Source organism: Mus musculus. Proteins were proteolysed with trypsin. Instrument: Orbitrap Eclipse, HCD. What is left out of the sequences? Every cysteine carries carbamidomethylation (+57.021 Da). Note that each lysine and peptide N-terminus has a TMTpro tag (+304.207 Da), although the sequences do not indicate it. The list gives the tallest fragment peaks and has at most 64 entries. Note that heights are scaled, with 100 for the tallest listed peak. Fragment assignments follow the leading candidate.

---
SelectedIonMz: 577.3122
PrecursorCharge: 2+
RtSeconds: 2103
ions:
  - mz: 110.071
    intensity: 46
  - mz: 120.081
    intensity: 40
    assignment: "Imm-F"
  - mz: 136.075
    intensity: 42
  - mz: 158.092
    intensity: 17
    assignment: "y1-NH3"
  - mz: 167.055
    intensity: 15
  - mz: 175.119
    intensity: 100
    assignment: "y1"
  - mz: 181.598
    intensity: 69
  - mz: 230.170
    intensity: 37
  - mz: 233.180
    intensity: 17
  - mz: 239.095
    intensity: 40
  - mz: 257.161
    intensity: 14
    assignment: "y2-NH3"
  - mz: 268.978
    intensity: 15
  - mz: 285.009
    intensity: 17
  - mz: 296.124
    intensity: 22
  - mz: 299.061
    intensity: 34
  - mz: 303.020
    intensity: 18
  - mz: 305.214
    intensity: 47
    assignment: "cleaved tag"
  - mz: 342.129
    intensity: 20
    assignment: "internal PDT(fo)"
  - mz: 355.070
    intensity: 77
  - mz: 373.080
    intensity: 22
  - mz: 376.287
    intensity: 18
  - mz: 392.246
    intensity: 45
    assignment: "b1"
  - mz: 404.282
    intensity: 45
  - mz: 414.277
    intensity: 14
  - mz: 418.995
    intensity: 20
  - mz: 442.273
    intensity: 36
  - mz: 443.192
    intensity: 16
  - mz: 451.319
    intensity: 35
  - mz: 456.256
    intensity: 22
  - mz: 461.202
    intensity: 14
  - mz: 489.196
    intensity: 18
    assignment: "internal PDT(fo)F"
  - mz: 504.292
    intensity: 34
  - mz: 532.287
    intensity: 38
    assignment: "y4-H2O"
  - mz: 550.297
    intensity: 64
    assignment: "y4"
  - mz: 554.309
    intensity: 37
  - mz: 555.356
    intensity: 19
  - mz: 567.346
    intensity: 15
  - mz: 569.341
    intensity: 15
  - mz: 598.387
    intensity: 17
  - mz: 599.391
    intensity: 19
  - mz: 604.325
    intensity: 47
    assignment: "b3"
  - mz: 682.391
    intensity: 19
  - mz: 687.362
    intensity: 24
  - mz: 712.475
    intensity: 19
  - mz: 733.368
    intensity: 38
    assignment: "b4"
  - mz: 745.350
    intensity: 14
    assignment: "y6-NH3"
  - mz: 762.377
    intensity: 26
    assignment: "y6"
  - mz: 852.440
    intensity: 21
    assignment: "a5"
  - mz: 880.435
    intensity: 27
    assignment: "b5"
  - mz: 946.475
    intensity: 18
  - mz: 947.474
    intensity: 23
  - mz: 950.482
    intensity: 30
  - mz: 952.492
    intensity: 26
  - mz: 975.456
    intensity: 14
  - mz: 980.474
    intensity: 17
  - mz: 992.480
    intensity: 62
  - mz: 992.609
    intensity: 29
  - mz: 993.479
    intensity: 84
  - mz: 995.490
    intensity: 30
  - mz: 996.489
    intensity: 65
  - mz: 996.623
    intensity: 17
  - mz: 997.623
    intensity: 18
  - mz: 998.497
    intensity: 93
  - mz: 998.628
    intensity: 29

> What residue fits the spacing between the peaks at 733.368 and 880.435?
The gap equals 147.067 and corresponds to phenylalanine (F), which has a residue mass of 147.068.

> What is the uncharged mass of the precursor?
The value is 1152.610 Da, the product of (m/z − 1.00728) and 2.

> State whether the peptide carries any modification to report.
Yes, the following: formylation on T4.

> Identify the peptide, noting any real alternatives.
SPDT(fo)FVR, probable